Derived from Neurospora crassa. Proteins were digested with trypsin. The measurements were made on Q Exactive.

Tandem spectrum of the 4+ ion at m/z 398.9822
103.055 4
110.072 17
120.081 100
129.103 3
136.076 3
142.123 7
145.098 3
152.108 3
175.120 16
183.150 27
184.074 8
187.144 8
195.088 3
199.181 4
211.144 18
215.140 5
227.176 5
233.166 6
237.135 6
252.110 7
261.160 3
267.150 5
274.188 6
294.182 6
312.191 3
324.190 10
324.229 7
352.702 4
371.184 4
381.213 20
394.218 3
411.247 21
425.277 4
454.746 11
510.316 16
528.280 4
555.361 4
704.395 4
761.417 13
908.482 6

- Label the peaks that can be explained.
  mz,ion
175.12,y1
274.19,y2
411.25,y3
510.32,y4
324.19,y5^2+
704.40,y6
352.70,y6^2+
761.42,y7
381.21,y7^2+
908.48,y8
454.75,y8^2+
528.28,y9^2+
215.14,b2
312.19,b3
425.28,b4
394.22,y3-17
294.18,b3-18
187.14,a2
183.15,internal PI-28
195.09,internal GH
199.18,internal IL-28
211.14,internal PI
227.18,internal IL
233.17,internal LF-28
237.14,internal HV
252.11,internal GGH
261.16,internal LF
324.23,internal PIL
110.07,immonium H
120.08,immonium F

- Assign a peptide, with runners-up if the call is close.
  LTPILFFGGHVHVR, 99%

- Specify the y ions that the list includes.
  y1, y2, y3, y4, y5, y6, y7, y8 and y9.

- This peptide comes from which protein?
  Ser/Thr protein phosphatase (NCU00665, Q7SHY7), residues 252 to 265.